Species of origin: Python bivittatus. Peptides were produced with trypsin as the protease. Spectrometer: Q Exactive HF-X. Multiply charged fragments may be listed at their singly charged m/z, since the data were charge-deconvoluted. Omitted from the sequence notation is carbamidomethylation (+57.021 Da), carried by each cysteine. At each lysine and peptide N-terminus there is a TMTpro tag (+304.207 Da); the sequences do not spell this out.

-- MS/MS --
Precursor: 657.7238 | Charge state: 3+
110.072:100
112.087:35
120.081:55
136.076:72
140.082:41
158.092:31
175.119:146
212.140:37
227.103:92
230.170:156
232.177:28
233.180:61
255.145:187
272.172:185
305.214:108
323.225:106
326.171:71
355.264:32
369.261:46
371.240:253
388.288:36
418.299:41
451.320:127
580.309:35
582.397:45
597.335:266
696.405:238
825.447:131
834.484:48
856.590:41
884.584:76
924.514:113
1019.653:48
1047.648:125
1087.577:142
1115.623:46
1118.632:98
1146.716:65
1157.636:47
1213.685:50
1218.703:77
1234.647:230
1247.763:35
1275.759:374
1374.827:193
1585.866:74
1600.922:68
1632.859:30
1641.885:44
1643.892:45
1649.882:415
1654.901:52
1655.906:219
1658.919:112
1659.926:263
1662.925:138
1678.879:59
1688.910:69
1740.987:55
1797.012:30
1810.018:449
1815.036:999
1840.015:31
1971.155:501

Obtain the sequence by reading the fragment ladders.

At charge 3+, a precursor m/z of 657.7238 gives a neutral mass of 1970.150 Da.

y ladder, starting at 19.018 for water plus a proton, read from the C-terminus:
y1 175.119: +156.101 = R
y2 272.172: +97.053 = P
y3 371.240: +99.068 = V
y5 597.335: +226.095 = a gap that may be E + P (this step gives no order)
y6 696.405: +99.070 = V
y7 825.447: +129.042 = E
y8 924.514: +99.067 = V
y9 1087.577: +163.063 = Y
y10 1234.647: +147.070 = F
Gap between the last y ion and the whole peptide (MH+): 736.51 = K(+304.21) with the terminal +304.21

Reading from the N-terminal end, the b series starts at a proton (1.007):
b2 884.584: +883.577 = a gap that may be F + K(+304.21), after taking off the terminal +304.21 (this step gives no order)
b3 1047.648: +163.064 = Y
b4 1146.716: +99.068 = V
b5 1275.759: +129.043 = E
b6 1374.827: +99.068 = V
b8 1600.922: +226.095 = a gap that may be E + P (this step gives no order)
Last b -> MH+ - H2O (whole peptide): 352.22 = a gap, not read here

Together the steps give KFYVEV{226.095}VPR, with each open stretch written as its mass.

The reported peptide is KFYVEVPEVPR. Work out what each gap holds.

- PE: calculated 226.095, observed 226.095
Whole peptide: calculated 1970.149 Da, measured 1970.150.

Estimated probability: 0.99
Explained peaks:
112.09	immonium R-17
120.08	immonium F
136.08	immonium Y
158.09	y1-17
175.12	y1
255.15	y2-17
272.17	y2
305.21	cleaved tag
326.17	int(EVP)
369.26	b1^2+
371.24	y3
580.31	y5-17
597.34	y5
696.41	y6
825.45	y7
856.59	a2
884.58	b2
924.51	y8
1019.65	a3
1047.65	b3
1087.58	y9
1146.72	b4
1234.65	y10
1247.76	a5
1275.76	b5
1374.83	b6
1600.92	b8
1971.16	precursor